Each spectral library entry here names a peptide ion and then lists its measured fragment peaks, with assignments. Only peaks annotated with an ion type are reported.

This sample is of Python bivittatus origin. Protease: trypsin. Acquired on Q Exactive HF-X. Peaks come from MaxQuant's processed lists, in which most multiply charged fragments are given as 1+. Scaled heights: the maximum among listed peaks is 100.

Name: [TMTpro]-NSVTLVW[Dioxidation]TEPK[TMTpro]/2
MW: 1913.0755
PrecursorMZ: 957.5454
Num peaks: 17
305.214 26 tag ion
419.257 18 b1
451.320 23 y1
506.290 21 b2
548.373 100 y2
577.363 13 a3
605.358 30 b3
659.402 8 y3-18
677.414 15 y3
688.396 9 b4-18
706.406 46 b4
778.463 33 y4
791.495 10 a5
801.479 16 b5-18
819.490 43 b5
890.565 14 a6
918.558 35 b6
P(correct): 90%